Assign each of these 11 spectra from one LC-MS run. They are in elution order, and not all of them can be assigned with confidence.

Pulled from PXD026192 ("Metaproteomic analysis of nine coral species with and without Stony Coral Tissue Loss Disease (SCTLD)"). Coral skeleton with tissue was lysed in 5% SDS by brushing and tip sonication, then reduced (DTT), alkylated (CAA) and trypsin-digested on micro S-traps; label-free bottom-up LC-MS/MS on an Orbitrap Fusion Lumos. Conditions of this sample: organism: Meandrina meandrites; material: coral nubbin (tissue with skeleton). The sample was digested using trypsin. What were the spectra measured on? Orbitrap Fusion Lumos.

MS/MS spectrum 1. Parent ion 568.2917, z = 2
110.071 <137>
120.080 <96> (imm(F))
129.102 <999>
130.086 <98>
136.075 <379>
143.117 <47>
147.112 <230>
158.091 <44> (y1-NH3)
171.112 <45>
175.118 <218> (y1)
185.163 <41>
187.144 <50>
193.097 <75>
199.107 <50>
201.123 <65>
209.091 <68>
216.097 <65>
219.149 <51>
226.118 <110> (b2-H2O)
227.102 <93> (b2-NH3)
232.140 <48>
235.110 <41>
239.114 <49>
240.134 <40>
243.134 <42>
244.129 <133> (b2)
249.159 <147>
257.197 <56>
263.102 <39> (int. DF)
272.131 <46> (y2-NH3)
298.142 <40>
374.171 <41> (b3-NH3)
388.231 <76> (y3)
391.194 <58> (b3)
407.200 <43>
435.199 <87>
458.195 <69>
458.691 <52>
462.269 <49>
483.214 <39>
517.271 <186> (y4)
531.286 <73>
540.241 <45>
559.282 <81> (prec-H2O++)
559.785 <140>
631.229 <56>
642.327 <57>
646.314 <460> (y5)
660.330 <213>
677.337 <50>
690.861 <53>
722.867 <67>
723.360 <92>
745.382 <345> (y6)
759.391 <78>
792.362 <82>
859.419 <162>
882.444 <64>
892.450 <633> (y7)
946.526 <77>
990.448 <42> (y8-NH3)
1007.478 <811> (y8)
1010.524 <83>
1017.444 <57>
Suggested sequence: KDFVEEVNR (confidence 0.99)
Calculated monoisotopic mass: 1134.5669 Da
Share of listed intensity explained: 43%
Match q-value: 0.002
Specificity: one end was not made by the enzyme

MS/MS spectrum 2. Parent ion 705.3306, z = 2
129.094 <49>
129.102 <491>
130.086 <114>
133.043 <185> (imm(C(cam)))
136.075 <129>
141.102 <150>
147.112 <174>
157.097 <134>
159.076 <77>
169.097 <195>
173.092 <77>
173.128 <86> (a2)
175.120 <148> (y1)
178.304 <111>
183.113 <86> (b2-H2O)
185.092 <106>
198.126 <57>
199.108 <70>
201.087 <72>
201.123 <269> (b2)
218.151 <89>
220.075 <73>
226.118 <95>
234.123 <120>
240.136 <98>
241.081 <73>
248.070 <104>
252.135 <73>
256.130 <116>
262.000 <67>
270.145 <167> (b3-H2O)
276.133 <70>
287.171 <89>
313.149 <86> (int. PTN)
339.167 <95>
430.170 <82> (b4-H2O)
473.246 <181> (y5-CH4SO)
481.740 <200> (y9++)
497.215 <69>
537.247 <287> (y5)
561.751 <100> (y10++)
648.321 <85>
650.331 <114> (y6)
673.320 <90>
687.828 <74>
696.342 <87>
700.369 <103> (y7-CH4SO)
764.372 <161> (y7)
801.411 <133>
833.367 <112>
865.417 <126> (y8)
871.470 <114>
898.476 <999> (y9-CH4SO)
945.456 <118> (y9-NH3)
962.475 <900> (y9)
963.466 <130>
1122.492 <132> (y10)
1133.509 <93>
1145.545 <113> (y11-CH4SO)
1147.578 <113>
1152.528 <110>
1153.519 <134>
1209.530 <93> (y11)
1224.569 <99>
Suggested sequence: LSSC(cam)PTNLGTGM(ox)R (confidence 0.99)
Calculated monoisotopic mass: 1408.6439 Da
Share of listed intensity explained: 51%
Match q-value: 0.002
Specificity: one end was not made by the enzyme

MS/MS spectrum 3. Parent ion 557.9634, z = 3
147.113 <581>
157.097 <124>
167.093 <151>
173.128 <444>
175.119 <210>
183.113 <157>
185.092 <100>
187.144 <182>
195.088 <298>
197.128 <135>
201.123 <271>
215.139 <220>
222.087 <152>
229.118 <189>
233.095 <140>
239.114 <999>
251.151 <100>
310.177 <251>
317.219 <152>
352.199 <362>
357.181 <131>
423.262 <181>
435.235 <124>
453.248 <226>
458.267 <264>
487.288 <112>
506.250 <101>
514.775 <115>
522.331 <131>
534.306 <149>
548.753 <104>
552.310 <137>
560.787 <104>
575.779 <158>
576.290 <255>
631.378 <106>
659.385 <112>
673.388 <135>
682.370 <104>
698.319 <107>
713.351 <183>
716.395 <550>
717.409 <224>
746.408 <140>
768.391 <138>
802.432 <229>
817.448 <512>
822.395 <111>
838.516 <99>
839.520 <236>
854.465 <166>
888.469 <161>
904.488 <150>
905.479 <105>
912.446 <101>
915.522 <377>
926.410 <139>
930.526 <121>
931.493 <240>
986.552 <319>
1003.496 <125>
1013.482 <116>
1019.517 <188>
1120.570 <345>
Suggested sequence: none found

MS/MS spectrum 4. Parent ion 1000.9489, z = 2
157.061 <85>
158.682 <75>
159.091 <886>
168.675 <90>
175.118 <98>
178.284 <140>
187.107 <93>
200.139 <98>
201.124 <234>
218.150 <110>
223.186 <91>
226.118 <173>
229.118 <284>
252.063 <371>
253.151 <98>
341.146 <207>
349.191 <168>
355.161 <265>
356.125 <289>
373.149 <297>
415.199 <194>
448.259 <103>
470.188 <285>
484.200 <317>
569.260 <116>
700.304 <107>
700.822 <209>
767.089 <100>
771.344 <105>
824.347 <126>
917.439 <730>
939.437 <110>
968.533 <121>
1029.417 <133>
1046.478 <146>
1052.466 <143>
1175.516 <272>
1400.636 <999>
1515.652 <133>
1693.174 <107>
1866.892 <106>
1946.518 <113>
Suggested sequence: unidentified

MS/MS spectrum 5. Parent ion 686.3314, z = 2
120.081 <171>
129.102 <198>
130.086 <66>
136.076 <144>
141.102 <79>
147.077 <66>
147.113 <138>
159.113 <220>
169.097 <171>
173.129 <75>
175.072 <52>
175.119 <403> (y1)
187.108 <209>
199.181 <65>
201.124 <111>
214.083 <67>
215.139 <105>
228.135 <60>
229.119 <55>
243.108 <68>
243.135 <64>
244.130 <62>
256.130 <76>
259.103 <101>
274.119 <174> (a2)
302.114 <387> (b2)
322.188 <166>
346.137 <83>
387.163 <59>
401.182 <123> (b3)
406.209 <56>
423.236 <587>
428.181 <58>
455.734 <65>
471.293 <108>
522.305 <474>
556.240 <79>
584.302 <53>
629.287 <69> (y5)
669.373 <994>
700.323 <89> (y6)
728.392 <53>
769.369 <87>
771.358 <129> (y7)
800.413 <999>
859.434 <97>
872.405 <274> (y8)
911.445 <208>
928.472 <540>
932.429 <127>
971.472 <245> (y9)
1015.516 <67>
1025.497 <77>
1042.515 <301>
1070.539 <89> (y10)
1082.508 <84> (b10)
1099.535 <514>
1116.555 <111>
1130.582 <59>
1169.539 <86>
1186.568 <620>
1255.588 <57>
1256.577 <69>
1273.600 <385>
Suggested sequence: DWVVTAAHCVDR (confidence 0.99)
Calculated monoisotopic mass: 1370.6401 Da
Share of listed intensity explained: 18%
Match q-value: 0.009

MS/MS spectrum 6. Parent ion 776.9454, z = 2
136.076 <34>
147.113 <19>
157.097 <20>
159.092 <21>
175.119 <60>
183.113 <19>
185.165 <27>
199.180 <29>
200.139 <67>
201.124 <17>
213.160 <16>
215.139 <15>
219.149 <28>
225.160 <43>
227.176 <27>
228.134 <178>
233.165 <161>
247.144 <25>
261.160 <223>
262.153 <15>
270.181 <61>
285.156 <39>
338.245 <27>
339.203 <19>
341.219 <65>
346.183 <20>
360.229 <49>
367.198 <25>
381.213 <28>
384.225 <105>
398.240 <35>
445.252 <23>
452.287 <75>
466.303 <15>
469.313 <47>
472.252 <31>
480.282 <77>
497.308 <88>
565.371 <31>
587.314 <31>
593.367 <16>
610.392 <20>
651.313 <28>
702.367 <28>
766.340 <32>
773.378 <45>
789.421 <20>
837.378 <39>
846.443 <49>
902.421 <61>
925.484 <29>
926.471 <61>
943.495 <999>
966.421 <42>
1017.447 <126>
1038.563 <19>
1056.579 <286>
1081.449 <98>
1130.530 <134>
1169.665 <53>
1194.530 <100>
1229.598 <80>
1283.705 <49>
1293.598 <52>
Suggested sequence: no reliable match

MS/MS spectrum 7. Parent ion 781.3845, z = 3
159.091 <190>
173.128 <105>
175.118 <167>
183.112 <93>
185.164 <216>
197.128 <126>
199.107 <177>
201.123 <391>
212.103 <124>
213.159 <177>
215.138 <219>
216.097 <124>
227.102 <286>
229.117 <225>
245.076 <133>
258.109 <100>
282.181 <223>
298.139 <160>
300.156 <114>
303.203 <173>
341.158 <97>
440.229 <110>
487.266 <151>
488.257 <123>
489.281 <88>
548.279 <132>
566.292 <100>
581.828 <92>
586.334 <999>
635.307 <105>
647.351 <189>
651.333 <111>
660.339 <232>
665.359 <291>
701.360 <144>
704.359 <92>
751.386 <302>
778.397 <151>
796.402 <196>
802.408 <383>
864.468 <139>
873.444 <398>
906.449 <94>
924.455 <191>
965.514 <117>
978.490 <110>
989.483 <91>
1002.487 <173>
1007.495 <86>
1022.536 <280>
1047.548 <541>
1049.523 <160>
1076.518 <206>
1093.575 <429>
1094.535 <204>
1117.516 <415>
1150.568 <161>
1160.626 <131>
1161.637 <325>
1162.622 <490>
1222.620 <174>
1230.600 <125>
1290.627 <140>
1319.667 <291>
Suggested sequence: unassigned

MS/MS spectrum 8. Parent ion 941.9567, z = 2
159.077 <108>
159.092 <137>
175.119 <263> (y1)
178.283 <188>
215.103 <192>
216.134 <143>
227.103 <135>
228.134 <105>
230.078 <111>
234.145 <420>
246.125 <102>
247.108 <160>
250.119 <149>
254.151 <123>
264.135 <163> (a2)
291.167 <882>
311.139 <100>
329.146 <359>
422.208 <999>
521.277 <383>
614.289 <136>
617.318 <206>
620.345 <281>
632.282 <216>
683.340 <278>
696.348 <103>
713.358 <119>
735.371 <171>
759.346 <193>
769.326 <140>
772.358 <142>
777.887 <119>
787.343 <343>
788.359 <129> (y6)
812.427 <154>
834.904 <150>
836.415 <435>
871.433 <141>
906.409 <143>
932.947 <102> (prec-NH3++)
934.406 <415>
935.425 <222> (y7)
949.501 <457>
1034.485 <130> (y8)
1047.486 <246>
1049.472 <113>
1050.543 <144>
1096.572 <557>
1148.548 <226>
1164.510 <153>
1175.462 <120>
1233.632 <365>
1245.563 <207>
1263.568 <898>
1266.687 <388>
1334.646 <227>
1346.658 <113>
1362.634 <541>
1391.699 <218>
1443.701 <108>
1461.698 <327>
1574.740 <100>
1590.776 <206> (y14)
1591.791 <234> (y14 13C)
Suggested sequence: QYPSGTTIVFSYFESR at M+1 (confidence 0.65)

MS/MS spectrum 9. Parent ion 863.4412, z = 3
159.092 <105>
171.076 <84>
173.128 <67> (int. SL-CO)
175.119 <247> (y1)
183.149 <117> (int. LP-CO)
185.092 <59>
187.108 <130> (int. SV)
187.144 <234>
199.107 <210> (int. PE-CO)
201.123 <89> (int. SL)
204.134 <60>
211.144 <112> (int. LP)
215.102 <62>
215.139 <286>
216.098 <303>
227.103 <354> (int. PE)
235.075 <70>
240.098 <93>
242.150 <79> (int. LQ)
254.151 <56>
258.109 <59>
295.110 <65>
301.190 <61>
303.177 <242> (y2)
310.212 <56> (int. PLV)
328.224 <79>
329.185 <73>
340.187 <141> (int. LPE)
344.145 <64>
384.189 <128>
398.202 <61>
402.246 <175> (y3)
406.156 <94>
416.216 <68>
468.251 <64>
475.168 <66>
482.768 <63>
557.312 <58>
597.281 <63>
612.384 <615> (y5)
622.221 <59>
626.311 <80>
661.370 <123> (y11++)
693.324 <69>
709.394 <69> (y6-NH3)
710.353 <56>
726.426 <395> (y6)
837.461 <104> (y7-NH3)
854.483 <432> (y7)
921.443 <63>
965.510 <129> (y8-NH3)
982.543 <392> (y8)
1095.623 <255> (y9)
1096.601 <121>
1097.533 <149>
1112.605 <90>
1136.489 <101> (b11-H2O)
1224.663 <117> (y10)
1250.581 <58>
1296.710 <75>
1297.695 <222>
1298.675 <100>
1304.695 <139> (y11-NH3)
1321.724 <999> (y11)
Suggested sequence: SGSLSVEEFMSLPELQQNPLVQR (confidence 0.90)
Calculated monoisotopic mass: 2587.2952 Da
Share of listed intensity explained: 62%
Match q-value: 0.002
Specificity: one end was not made by the enzyme

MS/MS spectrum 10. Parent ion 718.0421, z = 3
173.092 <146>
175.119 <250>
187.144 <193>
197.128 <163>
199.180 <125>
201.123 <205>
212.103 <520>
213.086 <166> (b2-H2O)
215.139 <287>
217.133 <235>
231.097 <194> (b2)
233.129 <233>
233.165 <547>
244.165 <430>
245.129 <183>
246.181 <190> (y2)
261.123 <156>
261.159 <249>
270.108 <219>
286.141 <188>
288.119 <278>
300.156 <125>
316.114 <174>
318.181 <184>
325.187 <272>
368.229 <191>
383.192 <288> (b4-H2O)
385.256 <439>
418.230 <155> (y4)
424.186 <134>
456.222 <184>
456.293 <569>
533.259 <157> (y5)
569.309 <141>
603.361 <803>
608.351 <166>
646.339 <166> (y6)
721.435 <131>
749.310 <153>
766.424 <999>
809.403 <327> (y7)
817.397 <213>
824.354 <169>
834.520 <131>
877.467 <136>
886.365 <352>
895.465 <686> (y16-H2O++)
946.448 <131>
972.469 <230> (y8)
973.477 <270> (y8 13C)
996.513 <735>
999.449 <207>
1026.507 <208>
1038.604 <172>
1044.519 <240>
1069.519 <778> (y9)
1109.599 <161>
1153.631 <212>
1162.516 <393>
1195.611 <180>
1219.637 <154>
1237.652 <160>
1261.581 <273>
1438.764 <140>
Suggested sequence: ETLGLPFPNLPYYIDGDVK at M+1 (confidence 0.90)
Calculated monoisotopic mass: 2150.0936 Da
Share of listed intensity explained: 21%
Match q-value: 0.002

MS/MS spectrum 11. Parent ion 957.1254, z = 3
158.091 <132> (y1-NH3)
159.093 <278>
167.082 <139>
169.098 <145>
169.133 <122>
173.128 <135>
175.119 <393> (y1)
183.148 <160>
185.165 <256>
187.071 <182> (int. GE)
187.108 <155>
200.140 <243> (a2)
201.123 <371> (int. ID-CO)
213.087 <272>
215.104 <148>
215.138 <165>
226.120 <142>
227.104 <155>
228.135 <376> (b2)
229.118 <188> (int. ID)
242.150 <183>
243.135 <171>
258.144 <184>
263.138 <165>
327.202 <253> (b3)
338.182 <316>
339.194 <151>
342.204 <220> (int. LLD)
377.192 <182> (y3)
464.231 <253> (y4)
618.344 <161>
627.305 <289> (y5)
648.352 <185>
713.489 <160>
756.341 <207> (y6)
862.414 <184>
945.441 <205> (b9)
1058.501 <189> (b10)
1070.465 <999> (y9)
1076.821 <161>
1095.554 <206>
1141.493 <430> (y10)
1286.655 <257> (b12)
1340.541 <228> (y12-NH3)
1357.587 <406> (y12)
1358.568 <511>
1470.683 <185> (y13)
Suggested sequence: QVVIDGETCLLDILDTAGQEEYSAMR (confidence 0.90)
Calculated monoisotopic mass: 2868.3521 Da
Share of listed intensity explained: 55%
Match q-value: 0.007